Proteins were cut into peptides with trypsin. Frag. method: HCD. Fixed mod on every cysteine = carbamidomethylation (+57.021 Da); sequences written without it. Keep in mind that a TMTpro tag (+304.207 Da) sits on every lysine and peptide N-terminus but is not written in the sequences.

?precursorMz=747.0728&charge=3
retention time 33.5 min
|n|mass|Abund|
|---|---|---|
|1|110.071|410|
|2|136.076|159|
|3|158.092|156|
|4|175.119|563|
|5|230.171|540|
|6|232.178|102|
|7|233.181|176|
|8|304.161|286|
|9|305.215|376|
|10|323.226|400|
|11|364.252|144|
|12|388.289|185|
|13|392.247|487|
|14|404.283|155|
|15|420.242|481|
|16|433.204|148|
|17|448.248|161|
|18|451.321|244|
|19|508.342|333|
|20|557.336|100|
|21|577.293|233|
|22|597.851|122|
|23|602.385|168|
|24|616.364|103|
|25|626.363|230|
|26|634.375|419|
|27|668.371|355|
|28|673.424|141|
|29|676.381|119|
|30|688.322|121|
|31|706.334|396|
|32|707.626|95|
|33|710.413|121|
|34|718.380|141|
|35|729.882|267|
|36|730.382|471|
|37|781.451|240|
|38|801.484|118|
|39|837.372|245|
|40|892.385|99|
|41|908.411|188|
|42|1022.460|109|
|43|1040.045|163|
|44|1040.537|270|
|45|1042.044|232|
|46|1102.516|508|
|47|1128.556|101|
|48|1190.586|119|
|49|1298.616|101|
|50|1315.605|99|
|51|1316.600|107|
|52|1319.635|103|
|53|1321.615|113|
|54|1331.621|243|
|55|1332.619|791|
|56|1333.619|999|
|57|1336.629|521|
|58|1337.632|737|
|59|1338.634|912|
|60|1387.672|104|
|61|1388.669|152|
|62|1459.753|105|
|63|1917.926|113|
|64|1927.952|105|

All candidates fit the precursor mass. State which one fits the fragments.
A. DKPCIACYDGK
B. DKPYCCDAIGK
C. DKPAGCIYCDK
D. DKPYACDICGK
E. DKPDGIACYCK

DKPYACDICGK, labeled D.

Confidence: 99%
Identified fragments: 136.076 is Imm-Y | 305.215 is whole tag | 392.247 is a1 | 420.242 is b1 | 451.321 is y1 | 508.342 is y2 | 668.371 is y3 | 729.882 is b7(2+) | 730.382 is b7(2+)+i | 781.451 is y4 | 1387.672 is y9 | 1388.669 is y9+i
Apparently also in the isolation window: SPLAQMEEER [z=2] - 175.119 is y1 | 304.161 is y2 | 433.204 is y3 | 602.385 is b3 | 673.424 is b4 | 801.484 is b5 | 892.385 is y7 | 1102.516 is y9